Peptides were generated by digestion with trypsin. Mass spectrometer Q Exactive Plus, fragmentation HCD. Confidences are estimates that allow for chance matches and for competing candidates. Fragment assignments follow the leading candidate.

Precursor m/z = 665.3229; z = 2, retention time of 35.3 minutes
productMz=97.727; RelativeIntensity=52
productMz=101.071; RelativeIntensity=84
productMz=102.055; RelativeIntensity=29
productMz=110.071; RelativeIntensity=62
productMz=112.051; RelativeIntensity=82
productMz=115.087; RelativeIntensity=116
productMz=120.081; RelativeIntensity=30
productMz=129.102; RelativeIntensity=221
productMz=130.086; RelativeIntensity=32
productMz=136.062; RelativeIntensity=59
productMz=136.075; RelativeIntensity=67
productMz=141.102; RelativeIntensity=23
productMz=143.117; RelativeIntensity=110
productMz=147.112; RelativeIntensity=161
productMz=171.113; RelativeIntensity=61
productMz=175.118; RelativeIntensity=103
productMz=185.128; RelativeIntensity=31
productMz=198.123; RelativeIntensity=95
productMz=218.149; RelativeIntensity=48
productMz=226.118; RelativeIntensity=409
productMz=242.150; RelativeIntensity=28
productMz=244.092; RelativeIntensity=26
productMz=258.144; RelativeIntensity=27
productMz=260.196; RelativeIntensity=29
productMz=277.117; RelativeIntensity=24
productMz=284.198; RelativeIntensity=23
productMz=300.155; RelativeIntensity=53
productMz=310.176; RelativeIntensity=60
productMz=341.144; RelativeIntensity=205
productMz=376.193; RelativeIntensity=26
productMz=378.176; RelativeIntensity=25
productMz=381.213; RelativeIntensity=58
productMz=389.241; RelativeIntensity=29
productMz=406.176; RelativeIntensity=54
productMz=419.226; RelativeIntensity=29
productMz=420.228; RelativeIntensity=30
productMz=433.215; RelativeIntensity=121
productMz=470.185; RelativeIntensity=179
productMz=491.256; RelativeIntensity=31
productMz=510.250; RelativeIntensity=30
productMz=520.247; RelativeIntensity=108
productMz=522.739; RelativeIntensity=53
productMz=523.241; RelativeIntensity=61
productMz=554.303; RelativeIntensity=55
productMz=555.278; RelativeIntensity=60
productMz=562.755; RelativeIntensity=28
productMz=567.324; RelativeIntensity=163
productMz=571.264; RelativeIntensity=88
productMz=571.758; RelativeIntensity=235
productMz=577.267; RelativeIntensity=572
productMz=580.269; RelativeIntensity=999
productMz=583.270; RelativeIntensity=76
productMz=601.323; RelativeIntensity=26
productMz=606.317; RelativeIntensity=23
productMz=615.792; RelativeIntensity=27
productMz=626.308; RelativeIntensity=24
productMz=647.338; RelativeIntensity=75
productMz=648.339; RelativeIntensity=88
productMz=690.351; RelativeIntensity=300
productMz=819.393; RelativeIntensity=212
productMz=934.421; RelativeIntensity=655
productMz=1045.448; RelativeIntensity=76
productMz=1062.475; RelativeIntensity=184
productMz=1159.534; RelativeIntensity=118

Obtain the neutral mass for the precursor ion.
By the relation M = (m/z − 1.00728) × 2, M is 1328.631 Da.

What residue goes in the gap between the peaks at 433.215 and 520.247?
A gap of 87.032 fits serine (S), residue mass 87.032.

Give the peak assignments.
175.118 = y1, 376.193 = y4, 433.215 = y5, 520.247 = y6, 577.267 = y7, 690.351 = y8, 819.393 = y9, 934.421 = y10, 1062.475 = y11, 1159.534 = y12, 580.269 = y12(2+), 615.792 = y13(2+), 171.113 = b2, 1045.448 = y11-17, 522.739 = y11-18(2+), 571.264 = y12-18(2+), 571.758 = y12-17(2+), 143.117 = a2, 198.123 = internal PQ-28, 226.118 = internal PQ, 244.092 = internal QD, 258.144 = internal LGS, 300.155 = internal ELG, 341.144 = internal PQD, 470.185 = internal PQDE, 583.270 = internal PQDEL, 101.071 = immonium Q, 102.055 = immonium E, 523.241 = y11-18(2+) M+1

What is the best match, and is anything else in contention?
VAPQDELGSGGGSR
Confidence: almost certain, 99%

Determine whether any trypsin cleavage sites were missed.
No, none.

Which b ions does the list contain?
b2.